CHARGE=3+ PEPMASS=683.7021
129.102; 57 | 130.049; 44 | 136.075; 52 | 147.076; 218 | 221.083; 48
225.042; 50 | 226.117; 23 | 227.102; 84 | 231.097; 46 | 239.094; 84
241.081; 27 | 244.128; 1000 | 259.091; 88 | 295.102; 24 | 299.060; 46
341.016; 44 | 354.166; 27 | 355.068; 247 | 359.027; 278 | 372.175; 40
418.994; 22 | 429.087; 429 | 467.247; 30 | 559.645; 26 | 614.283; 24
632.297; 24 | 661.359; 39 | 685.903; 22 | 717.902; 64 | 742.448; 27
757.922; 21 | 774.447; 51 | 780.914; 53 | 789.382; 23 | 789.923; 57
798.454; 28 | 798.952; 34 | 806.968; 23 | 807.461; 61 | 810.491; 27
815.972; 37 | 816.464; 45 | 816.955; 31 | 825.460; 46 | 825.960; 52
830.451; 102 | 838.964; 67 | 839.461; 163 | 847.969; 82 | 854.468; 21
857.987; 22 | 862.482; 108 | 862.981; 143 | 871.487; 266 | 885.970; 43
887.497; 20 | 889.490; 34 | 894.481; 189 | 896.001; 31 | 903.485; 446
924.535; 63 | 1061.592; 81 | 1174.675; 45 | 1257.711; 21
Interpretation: EEILM[Oxidation]LHNKLRGQVQPQ, 0.90
Mods: oxidation on M5
Elemental formula: C88H149N27O27S
Monoisotopic mass: 2048.0837 Da
Share of listed intensity explained: 47%
Bond coverage: 7 of 16
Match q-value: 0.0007
Source protein: Cysteine-rich secretory protein LCCL domain-containing 2 (CRISPLD2, Q9H0B8)
Residues: 57-73
Neutral mass: 2048.084 Da
Ions assigned: y(1)-NH3 = 130.049 | y(1) = 147.076 | y(2)-H2O = 226.117 | y(2)-NH3 = 227.102 | a(2) = 231.097 | b(2)-H2O = 241.081 | y(2) = 244.128 | b(2) = 259.091 | b(3)-H2O = 354.166 | b(3) = 372.175 | b(4)-H2O = 467.247 | b(5)-H2O = 614.283 | b(5) = 632.297 | b(13)-H2O^2+ = 780.914 | b(13)^2+ = 789.923 | b(14)-H2O^2+ = 830.451 | b(14)^2+ = 839.461 | y(15)-NH3^2+ = 887.497 | b(15)-H2O^2+ = 894.481 | y(15)^2+ = 896.001 | b(15)^2+ = 903.485

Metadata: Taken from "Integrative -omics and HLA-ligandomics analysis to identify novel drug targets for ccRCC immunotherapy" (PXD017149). The analysed material came from Homo sapiens. Sample conditions: material: tumor tissue; clinical group: clear cell renal cell carcinoma; extract: HLA class II peptides (Tü39 and L243 immunoprecipitation). The spectra come from peptides that were not subjected to protease digestion. For these measurements the instrument was LTQ Orbitrap and fragmentation was done by HCD.